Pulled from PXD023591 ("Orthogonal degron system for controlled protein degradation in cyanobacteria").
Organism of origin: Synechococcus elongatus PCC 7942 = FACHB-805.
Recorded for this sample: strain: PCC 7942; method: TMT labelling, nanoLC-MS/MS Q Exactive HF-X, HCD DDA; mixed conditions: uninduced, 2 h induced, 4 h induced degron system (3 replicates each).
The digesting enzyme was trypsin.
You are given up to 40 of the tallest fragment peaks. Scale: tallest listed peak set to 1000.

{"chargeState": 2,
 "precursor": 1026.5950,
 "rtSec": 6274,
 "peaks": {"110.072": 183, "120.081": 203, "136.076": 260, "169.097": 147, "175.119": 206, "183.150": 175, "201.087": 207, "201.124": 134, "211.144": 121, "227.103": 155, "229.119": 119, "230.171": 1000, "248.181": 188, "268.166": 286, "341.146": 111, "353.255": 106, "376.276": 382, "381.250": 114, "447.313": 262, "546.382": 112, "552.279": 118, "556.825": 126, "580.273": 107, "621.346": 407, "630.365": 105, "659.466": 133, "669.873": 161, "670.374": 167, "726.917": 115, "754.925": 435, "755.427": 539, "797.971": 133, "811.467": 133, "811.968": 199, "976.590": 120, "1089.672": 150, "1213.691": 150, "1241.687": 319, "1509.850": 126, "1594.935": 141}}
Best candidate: [TMT6plex]-RGLGWEALEPLGLLVEA
Estimated confidence: high, 90%
Also possible: -
Modifications: a TMT 6/10/11-plex tag on the N-terminus; Mass error: +6.6 ppm; Backbone bonds with an ion: 5 of 16; Source protein: Translation factor SUA5 (Synpcc7942_2350, Q31KN9); Order not fixed by the main ion series: R1-L8, L11-G12, L14-A17
Ions assigned: 201.087 -> y2-H2O | 230.171 -> tag ion | 268.166 -> internal-PLG | 381.250 -> internal-PLGL | 556.825 -> b8(2+) | 621.346 -> b9(2+) | 669.873 -> b10(2+) | 670.374 -> b10(2+)+i | 754.925 -> b12(2+) | 755.427 -> b12(2+)+i | 811.467 -> b13(2+) | 811.968 -> b13(2+)+i | 1213.691 -> a9 | 1241.687 -> b9